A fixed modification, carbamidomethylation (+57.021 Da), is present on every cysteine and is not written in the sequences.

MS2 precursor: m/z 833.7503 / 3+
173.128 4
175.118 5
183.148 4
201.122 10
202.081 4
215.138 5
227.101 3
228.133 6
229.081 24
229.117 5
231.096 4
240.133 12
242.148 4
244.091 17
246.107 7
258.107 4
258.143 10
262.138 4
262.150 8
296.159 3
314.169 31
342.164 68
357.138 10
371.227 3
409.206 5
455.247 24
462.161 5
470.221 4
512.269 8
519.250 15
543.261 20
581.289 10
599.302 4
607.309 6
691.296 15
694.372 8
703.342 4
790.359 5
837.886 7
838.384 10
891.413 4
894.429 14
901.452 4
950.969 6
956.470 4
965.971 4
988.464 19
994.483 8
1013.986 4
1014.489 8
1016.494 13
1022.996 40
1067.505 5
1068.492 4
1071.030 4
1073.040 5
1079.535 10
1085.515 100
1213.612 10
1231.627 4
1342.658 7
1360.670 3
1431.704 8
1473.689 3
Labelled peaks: SI-CO internal (173.128) | y1 (175.118) | SI internal (201.122) | NS internal (202.081) | LN internal (228.133) | b2 (229.081) | DL internal (229.117) | EK-H2O internal (240.133) | DQ internal (244.091) | QE internal (258.107) | EK internal (258.143) | y2 (262.150) | PPT internal (296.159) | a3 (314.169) | b3 (342.164) | LLGS internal (371.227) | b4 (455.247) | NSME internal (462.161) | PTVGD internal (470.221) | b5 (512.269) | y4 (519.250) | y10 2+ (543.261) | b6-H2O (581.289) | b6 (599.302) | y11 2+ (607.309) | y6 (691.296) | b7-H2O (694.372) | y7 (790.359) | y15 2+ (837.886) | y15 2+ isotope (838.384) | y8 (891.413) | y16 2+ (894.429) | y17 2+ (950.969) | y9 (988.464) | y18 2+ (994.483) | y19-H2O 2+ (1013.986) | y19-NH3 2+ (1014.489) | y19 2+ (1022.996) | y10-H2O (1067.505) | y10-NH3 (1068.492) | y20-NH3 2+ (1071.030) | y20 2+ (1079.535) | y10 (1085.515) | y11 (1213.612) | y12 (1342.658) | y13 (1473.689)
Proposed sequence: [+42.0106]-ADLLGSILNSMEKPPTVGDQESR
Est. probability: 0.99
PTMs: acetylation on the N-terminus
Chemical formula: C105H175N29O39S
Calculated mass: 2498.2323 Da
Intensity explained: 87%
Cleavages seen: 18 of 22
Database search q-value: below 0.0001
Precursor neutral mass: 2498.229 Da

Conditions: Species of origin: Sparus aurata. Sample conditions: material: skin mucus; treatment: hypoxia. Digested with trypsin. MS/MS acquired on Q Exactive.